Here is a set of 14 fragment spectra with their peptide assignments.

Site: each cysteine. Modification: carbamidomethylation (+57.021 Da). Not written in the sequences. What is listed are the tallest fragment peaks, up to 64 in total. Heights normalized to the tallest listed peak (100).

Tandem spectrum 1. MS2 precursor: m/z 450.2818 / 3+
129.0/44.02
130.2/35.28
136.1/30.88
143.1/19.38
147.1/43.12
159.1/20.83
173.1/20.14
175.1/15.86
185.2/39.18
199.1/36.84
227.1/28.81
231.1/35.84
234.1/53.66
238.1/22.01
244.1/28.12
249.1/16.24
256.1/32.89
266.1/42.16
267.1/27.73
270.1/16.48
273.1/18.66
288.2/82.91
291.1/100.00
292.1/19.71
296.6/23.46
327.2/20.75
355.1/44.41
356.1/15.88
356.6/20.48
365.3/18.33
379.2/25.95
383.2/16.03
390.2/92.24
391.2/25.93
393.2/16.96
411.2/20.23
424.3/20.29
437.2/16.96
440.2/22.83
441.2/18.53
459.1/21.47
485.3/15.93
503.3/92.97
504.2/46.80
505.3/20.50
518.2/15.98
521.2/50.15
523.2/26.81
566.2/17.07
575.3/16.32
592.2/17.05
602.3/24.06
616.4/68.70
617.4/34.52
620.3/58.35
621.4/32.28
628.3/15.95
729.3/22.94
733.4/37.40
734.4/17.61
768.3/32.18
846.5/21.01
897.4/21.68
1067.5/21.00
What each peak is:
y1 +K 147.1
y2 +S 234.1
y3 +G 291.1
y4 +V 390.2
y5 +L 503.3
y6 +L 616.4
y7 +L 729.3
y7++ 365.3
b2 +KH 266.1
b5 +PSA 521.2
b6 +V 620.3
b7 +L 733.4
b8 +L 846.5
y3-H2O 273.1
b2-NH3 249.1
a2 238.1
y4 isotope 391.2
y6 isotope 617.4
b7 isotope 734.4
Leading candidate: KHPSAVLLLVGSK
Chance of being right: 99%
Calculated mass: 1347.8238 Da | Error: -0.2 ppm | Backbone bonds with an ion: 9 of 12 | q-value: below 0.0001

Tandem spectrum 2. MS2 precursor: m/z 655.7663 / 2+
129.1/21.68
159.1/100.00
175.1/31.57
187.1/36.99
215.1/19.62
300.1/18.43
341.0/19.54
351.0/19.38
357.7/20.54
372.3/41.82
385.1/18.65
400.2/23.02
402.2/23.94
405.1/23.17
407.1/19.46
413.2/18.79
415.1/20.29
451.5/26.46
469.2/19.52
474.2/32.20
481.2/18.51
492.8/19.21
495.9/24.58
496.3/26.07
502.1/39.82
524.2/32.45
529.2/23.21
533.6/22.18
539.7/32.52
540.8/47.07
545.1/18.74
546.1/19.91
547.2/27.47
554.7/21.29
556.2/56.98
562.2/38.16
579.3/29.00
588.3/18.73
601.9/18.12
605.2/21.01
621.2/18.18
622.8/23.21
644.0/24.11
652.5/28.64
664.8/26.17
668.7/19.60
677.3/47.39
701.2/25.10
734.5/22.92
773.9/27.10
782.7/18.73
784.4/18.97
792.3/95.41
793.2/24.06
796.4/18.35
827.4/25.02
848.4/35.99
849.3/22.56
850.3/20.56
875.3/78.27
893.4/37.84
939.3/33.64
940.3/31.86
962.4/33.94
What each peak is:
y1 +R 175.1
y3 +IN 402.2
y4 +C 562.2
y5 +D 677.3
y6 +D 792.3
y7 +M(ox) 939.3
Imm-W 159.1
y6 isotope 793.2
Leading candidate: GGAWM(ox)DDCINR
Chance of being right: 99%
Calculated mass: 1309.5180 Da | Error: +0.1 ppm | Backbone bonds with an ion: 6 of 10 | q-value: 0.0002 | Source protein: oligopeptidase A (Tery_4649, Q10VV5)

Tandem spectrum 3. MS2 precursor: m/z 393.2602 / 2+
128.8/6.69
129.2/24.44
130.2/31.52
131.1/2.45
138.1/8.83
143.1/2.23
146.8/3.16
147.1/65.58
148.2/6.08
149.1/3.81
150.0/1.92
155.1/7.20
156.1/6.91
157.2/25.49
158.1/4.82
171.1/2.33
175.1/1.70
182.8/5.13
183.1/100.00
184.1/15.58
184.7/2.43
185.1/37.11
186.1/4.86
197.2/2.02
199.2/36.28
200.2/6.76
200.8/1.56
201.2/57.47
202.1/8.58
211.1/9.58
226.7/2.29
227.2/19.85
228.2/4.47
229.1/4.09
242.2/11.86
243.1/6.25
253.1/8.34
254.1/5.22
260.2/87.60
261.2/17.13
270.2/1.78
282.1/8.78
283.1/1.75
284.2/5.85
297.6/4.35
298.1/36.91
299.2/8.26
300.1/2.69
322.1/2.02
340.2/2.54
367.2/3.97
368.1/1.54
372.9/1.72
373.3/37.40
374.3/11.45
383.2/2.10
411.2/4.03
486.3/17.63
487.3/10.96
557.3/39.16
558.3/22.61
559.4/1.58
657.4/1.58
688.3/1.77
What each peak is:
y1 +K 147.1
y2 +L 260.2
y3 +I 373.3
y4 +L 486.3
y5 +A 557.3
b2 +EV 229.1
b3 +A 300.1
y1-H2O 129.2
y2-H2O 242.2
b2-H2O 211.1
b3-H2O 282.1
a2 201.2
y3 isotope 374.3
Leading candidate: EVALILK
Chance of being right: 99%
Calculated mass: 784.5058 Da | Error: +0.0 ppm | Backbone bonds with an ion: 5 of 6 | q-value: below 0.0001 | Source protein: Delta-aminolevulinic acid dehydratase (Tery_4608, Q10VZ2)

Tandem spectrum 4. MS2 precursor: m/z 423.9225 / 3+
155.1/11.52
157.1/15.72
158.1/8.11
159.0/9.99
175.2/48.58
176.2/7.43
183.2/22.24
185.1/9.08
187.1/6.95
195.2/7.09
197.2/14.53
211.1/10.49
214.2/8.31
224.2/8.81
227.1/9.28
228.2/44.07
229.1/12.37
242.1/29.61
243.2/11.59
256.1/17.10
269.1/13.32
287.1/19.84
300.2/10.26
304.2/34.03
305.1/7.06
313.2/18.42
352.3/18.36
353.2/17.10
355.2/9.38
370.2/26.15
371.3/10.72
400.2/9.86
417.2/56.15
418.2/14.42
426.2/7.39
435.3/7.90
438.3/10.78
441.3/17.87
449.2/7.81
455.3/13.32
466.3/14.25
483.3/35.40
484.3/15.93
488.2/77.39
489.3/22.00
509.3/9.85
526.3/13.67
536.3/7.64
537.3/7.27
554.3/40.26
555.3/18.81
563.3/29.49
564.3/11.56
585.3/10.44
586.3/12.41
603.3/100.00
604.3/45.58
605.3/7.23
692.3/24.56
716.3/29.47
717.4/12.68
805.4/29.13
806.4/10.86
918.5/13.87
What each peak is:
y1 +R 175.2
y2 +E 304.2
y3 +L 417.2
y4 +A 488.2
y5 +D 603.3
y6 +L 716.3
b2 +KL 242.1
b3 +Q 370.2
b4 +I 483.3
b5 +A 554.3
y1-H2O 157.1
y2-NH3 287.1
y3-NH3 400.2
y5-NH3 586.3
b2-H2O 224.2
b4-NH3 466.3
b5-H2O 536.3
a2 214.2
a4 455.3
y3 isotope 418.2
y4 isotope 489.3
b5 isotope 555.3
y5 isotope 604.3
y6 isotope 717.4
Leading candidate: KLQIALDALER
Chance of being right: 99%
Calculated mass: 1268.7452 Da | Error: +0.3 ppm | Backbone bonds with an ion: 9 of 10 | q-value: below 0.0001 | Source protein: RNAse R (Tery_1511, Q115M8)

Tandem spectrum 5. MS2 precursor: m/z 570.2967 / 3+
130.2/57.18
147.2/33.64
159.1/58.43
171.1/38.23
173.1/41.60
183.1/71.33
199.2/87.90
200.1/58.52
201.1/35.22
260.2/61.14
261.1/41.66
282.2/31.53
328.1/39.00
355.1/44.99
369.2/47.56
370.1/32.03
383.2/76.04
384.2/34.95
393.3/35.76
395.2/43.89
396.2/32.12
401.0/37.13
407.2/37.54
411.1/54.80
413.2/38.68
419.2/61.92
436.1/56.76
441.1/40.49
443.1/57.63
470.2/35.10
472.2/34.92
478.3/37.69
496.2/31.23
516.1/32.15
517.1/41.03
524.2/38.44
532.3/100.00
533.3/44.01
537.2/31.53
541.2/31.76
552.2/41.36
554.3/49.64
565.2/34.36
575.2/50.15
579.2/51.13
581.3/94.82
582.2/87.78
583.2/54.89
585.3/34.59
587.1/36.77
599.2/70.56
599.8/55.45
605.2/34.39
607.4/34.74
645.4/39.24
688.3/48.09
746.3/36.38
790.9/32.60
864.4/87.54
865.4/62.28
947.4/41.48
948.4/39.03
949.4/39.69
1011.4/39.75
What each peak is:
y1 +K 147.2
y2 +L 260.2
y3 +F 407.2
y4 +A 478.3
y5 +T 579.2
y8 +GDI 864.4
y9 +M(ox) 1011.4
y14++ 790.9
b4 413.2
b5 +W 599.2
Imm-W 159.1
y8 isotope 865.4
Leading candidate: QVANWVM(ox)GDITAFLK
Chance of being right: 98%
Calculated mass: 1707.8654 Da | Error: +1.7 ppm | Backbone bonds with an ion: 10 of 14 | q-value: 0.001 | Source protein: Aspartyl/glutamyl-tRNA(Asn/Gln) amidotransferase subunit B (gatB, Q10XY9)

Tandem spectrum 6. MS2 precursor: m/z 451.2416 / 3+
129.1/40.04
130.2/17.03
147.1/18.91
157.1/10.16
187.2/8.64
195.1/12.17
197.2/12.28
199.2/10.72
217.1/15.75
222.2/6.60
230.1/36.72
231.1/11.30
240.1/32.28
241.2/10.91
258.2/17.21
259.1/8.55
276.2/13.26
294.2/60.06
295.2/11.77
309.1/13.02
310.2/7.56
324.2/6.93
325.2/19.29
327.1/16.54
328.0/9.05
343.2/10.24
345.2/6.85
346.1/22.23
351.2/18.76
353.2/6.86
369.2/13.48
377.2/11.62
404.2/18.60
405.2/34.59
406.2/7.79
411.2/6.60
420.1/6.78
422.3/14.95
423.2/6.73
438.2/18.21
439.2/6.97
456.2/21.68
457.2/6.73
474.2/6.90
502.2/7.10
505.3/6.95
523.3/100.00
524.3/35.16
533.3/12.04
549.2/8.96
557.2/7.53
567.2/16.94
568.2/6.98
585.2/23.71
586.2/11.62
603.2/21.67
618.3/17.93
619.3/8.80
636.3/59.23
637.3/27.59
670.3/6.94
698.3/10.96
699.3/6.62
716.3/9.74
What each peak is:
y1 +K 147.1
y2 +F 294.2
y3 +Q 422.3
y4 +T 523.3
y5 +L 636.3
b2 +EK 258.2
b3 +S 345.2
b4 +E 474.2
b5 +E 603.2
b6 +I 716.3
y1-H2O 129.1
y2-H2O 276.2
y3-H2O 404.2
y3-NH3 405.2
y4-H2O 505.3
b2-H2O 240.1
b3-H2O 327.1
b4-H2O 456.2
a2 230.1
y4 isotope 524.3
y5 isotope 637.3
Leading candidate: EKSEEILTQFK
Chance of being right: 99%
Calculated mass: 1350.7031 Da | Error: -0.1 ppm | Backbone bonds with an ion: 9 of 10 | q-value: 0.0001 | Source protein: Uncharacterized protein (Tery_2900, Q110K6)

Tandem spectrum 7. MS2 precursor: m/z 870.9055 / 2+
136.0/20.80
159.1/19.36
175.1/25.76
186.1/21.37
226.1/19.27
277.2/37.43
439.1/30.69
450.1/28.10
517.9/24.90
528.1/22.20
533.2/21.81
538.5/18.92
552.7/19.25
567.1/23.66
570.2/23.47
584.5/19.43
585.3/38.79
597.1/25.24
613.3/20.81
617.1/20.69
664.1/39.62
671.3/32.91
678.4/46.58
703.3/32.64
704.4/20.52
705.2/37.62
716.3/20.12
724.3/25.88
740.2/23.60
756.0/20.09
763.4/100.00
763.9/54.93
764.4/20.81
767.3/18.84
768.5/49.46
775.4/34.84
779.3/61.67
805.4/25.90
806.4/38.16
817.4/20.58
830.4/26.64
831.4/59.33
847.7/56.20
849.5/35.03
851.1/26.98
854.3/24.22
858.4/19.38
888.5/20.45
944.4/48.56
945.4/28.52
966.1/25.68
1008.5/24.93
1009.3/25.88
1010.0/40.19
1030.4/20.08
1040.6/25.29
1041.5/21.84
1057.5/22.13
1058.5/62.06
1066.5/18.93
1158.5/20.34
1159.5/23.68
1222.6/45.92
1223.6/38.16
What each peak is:
y1 +R 175.1
y3 +CD 450.1
y4 +M(ox) 597.1
y6 +AV 767.3
y8 +LQ 1008.5
y10 +TL 1222.6
b2 +FE 277.2
b6-NH3 716.3
y10 isotope 1223.6
Leading candidate: FENQTLLQAVM(ox)CDR
Chance of being right: 90%
Calculated mass: 1739.7971 Da | Error: -0.4 ppm | Backbone bonds with an ion: 7 of 13 | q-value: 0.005 | Source protein: Tetratricopeptide TPR_2 (Tery_0626, Q118K6)

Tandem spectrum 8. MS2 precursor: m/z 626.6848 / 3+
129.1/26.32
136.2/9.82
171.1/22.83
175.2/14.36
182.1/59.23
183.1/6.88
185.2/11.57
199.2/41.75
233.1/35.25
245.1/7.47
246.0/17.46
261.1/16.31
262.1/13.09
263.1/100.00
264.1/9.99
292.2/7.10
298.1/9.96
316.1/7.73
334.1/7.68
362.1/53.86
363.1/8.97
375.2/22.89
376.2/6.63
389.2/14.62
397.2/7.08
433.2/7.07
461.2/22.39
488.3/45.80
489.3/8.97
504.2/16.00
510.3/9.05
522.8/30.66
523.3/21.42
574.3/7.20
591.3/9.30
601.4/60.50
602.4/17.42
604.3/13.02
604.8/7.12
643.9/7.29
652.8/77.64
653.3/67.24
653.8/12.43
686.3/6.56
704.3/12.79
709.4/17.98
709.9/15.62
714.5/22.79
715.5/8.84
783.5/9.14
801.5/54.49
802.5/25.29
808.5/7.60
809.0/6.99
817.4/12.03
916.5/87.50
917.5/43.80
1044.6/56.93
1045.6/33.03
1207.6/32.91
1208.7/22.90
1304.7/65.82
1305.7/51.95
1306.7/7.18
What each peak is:
y1 +R 175.2
y2 +S 262.1
y3 +L 375.2
y4 +L 488.3
y5 +L 601.4
y6 +L 714.5
y7 +S 801.5
y8 +D 916.5
y9 +K 1044.6
y9++ 522.8
y10 +Y 1207.6
y10++ 604.3
y11 +P 1304.7
y11++ 652.8
y12++ +I 709.4
y14++ +VV 808.5
b2 +DM(ox) 263.1
b3 +V 362.1
b4 +V 461.2
b5 +I 574.3
y7-H2O 783.5
y11-H2O++ 643.9
b2-NH3 246.0
b7-NH3 817.4
a3 334.1
a4 433.2
Imm-Y 136.2
b3 isotope 363.1
y3 isotope 376.2
y4 isotope 489.3
y5 isotope 602.4
y6 isotope 715.5
y7 isotope 802.5
y8 isotope 917.5
y9 isotope 1045.6
y10 isotope 1208.7
y11 isotope 1305.7
Leading candidate: DM(ox)VVIPYKDSLLLLSR
Chance of being right: 99%
Calculated mass: 1877.0332 Da | Error: -0.3 ppm | Backbone bonds with an ion: 14 of 15 | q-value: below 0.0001 | Source protein: Glucose-6-phosphate isomerase (pgi, Q10XI2)

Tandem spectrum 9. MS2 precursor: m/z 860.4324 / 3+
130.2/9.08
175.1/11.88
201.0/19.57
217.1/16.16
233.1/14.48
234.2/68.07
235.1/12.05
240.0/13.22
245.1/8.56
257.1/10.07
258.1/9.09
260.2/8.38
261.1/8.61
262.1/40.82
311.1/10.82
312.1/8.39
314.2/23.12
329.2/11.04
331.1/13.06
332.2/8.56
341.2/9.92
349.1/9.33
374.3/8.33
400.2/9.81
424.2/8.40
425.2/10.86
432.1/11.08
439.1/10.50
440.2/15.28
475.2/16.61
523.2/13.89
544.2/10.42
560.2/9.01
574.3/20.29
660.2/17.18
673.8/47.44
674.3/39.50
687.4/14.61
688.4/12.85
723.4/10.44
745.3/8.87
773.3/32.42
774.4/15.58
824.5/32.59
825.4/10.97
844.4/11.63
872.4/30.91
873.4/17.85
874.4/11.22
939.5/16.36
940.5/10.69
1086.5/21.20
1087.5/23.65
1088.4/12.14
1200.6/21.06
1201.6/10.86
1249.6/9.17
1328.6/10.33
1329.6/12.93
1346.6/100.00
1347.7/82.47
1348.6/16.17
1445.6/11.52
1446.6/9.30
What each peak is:
y2 +LK 260.2
y3 +N 374.3
y4 +T 475.2
y5 +V 574.3
y6 +L 687.4
y7 +H 824.5
y8 +D 939.5
y9 +F 1086.5
y10 +Y 1249.6
y11 +P 1346.6
y11++ 673.8
y12 +V 1445.6
y12++ 723.4
y14++ +EL 844.4
y20+++ 773.3
b2 +NF 262.1
b3 +S 349.1
y11-H2O 1328.6
y11-NH3 1329.6
b2-NH3 245.1
b3-H2O 331.1
a2 234.2
y7 isotope 825.4
y8 isotope 940.5
y11 isotope 1347.7
y12 isotope 1446.6
Leading candidate: NFSSEQQAELVPYFDHLVTNLK
Chance of being right: 99%
Calculated mass: 2578.2704 Da | Error: +1.9 ppm | Backbone bonds with an ion: 14 of 21 | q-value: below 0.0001 | Source protein: Phycobilisome protein (Tery_3240, Q10ZG9)

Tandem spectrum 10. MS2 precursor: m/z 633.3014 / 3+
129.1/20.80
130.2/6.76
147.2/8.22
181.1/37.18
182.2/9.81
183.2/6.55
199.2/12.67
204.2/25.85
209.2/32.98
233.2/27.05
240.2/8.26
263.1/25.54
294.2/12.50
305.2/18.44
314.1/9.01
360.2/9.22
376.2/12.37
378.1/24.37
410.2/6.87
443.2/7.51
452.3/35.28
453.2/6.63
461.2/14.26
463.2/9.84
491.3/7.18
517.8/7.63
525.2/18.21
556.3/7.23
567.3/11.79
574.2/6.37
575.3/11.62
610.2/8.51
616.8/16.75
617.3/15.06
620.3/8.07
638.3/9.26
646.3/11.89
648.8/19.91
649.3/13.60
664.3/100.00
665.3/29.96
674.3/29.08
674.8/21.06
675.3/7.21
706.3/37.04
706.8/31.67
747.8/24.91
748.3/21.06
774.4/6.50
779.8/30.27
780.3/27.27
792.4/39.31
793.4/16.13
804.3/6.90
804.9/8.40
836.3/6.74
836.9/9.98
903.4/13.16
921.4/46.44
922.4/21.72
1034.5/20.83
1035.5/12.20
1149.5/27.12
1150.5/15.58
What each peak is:
y1 +K 147.2
y2 +G 204.2
y3 +T 305.2
y4 +F 452.3
y5 +D 567.3
y6 +P 664.3
y7 +K 792.4
y8 +E 921.4
y8++ 461.2
y9 +I 1034.5
y9++ 517.8
y10 +D 1149.5
y10++ 575.3
y11++ +M(ox) 648.8
y12++ +D 706.3
y13++ +F 779.8
y14++ +L 836.9
y1-H2O 129.1
y6-H2O 646.3
y7-H2O 774.4
y8-H2O 903.4
b2-H2O 209.2
a2 199.2
a5 574.2
y4 isotope 453.2
y6 isotope 665.3
y7 isotope 793.4
y8 isotope 922.4
y9 isotope 1035.5
y10 isotope 1150.5
Leading candidate: EPLFDM(ox)DIEKPDFTGK
Chance of being right: 99%
Calculated mass: 1896.8815 Da | Error: +0.4 ppm | Backbone bonds with an ion: 14 of 15 | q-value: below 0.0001 | Source protein: Flavodoxin (Tery_2559, Q111R5)

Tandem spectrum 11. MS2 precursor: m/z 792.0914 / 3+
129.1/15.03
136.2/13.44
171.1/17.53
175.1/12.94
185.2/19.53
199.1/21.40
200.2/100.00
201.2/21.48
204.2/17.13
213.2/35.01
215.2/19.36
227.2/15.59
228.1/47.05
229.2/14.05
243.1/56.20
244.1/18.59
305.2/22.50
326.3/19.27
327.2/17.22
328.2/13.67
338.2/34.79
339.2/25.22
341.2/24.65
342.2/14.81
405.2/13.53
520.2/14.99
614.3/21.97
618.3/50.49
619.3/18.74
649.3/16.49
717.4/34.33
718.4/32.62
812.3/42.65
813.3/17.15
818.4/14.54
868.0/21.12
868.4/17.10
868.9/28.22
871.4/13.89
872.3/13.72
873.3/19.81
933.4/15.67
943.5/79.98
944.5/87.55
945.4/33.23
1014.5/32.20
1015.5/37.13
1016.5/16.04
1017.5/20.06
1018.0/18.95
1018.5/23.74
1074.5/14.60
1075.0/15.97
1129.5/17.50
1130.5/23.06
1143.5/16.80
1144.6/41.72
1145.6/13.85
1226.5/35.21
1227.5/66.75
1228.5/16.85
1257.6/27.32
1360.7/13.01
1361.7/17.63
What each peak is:
y2 +GK 204.2
y3 +T 305.2
y6 +PTD 618.3
y12 1360.7
y16++ 868.0
y19++ +GLE 1017.5
y20++ +L 1074.5
y21++ +I 1130.5
b2 +NI 228.1
b3 +L 341.2
b10 1014.5
y1-H2O 129.1
a2 200.2
y6 isotope 619.3
Leading candidate: NILGLETSSVFTRPQLPTDTGK
Chance of being right: 90%
Calculated mass: 2373.2540 Da | Error: -0.7 ppm | Backbone bonds with an ion: 8 of 21 | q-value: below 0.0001 | Source protein: Aconitate hydratase B (Tery_0664, Q118H1)

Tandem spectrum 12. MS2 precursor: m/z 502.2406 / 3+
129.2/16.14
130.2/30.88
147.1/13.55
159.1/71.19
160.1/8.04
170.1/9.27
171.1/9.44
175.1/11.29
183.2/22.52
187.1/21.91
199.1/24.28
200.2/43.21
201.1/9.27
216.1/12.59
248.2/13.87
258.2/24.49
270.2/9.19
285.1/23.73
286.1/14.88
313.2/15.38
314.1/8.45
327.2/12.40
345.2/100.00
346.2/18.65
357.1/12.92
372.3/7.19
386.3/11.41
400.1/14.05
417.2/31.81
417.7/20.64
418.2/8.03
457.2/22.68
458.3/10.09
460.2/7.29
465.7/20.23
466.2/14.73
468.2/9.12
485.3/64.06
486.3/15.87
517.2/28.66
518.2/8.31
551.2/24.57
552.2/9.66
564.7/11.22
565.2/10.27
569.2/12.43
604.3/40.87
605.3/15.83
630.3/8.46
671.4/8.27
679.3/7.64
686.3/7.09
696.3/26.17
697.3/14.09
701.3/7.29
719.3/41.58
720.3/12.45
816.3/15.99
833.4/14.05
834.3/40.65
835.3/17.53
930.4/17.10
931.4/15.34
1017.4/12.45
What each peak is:
y1 +K 147.1
y2 +T 248.2
y3 +P 345.2
y4 +D 460.2
y5 +G 517.2
y6 +S 604.3
y7 +D 719.3
y8 +D 834.3
y8++ 417.7
b2 +KA 200.2
b3 +W 386.3
b4 +V 485.3
b5 +W 671.4
y7-H2O 701.3
b4-NH3 468.2
a4 457.2
Imm-W 159.1
b4 isotope 486.3
y5 isotope 518.2
y6 isotope 605.3
y7 isotope 720.3
y8 isotope 835.3
Leading candidate: KAWVWDDSGDPTK
Chance of being right: 99%
Calculated mass: 1503.6994 Da | Error: +0.4 ppm | Backbone bonds with an ion: 11 of 12 | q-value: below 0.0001 | Source protein: Elongation factor G 2 (fusA2, Q10W80)

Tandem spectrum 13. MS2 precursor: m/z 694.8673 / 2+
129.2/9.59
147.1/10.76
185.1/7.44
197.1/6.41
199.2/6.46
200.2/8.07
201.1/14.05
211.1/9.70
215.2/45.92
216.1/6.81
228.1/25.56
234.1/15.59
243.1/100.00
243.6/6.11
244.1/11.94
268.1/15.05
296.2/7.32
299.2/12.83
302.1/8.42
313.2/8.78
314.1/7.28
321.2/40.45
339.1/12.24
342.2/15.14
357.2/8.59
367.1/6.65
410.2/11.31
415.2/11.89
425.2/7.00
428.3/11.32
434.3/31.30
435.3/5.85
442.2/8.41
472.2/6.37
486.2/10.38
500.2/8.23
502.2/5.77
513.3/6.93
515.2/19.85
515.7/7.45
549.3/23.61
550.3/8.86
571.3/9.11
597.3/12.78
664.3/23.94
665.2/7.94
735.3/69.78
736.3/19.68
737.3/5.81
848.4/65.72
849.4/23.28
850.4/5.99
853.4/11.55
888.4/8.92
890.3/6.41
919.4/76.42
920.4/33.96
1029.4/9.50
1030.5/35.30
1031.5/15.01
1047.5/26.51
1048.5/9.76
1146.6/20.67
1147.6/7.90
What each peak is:
y1 +K 147.1
y2 +S 234.1
y3 +S 321.2
y4 +I 434.3
y5 +D 549.3
y6 +D 664.3
y7 +A 735.3
y8 +L 848.4
y8++ 425.2
y9 +A 919.4
y10 +Q 1047.5
y11 +V 1146.6
b2 +LE 243.1
b3 +V 342.2
y10-NH3 1030.5
a2 215.2
a4 442.2
a5 513.3
y4 isotope 435.3
y5 isotope 550.3
y6 isotope 665.2
y7 isotope 736.3
y8 isotope 849.4
y9 isotope 920.4
y10-NH3 isotope 1031.5
y10 isotope 1048.5
y11 isotope 1147.6
Leading candidate: LEVQALADDISSK
Chance of being right: 99%
Calculated mass: 1387.7195 Da | Error: +0.4 ppm | Backbone bonds with an ion: 11 of 12 | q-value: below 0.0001 | Source protein: Cytochrome b6 (petB, Q116S5)

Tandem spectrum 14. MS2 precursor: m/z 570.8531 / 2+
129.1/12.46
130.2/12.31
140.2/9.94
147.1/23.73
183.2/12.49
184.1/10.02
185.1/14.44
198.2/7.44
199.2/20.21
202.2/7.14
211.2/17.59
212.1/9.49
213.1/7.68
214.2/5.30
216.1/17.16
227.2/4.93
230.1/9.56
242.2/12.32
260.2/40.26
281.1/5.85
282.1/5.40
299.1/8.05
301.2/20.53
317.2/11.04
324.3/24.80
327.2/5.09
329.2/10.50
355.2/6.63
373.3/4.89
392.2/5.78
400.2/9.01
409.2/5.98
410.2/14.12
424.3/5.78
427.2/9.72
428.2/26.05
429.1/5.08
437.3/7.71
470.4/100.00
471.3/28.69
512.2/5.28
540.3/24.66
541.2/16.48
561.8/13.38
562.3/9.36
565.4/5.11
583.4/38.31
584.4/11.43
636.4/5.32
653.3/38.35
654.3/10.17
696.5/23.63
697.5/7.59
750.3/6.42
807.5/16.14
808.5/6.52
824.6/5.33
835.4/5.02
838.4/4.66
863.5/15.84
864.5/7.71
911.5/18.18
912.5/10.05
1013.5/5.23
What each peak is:
y1 +K 147.1
y2 +L 260.2
y3 +I 373.3
y4 +P 470.4
y5 +L 583.4
y6 +L 696.5
y7 +Q 824.6
y8 +S 911.5
b2 +QT 230.1
b3 +S 317.2
y1-H2O 129.1
y2-H2O 242.2
y3-H2O 355.2
y5-H2O 565.4
y7-NH3 807.5
b3-H2O 299.1
b4-H2O 427.2
b4-NH3 428.2
b5-H2O 540.3
b6-H2O 653.3
b7-H2O 750.3
b8-H2O 863.5
a2 202.2
precursor-H2O++ 561.8
b4-NH3 isotope 429.1
y4 isotope 471.3
y5 isotope 584.4
y6 isotope 697.5
y7-NH3 isotope 808.5
y8 isotope 912.5
Leading candidate: QTSQLLPILK
Chance of being right: 99%
Calculated mass: 1139.6914 Da | Error: +0.2 ppm | Backbone bonds with an ion: 8 of 9 | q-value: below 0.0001 | Source protein: Dihydropteroate synthase (Tery_0697, Q118E2)

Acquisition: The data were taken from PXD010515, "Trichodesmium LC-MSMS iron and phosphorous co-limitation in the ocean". Taxon: Trichodesmium erythraeum IMS101. Sample details: strain: IMS101. Digested with trypsin. Acquisition was done on Orbitrap Fusion. Low-resolution MS/MS; allow 0.5 m/z on fragment masses.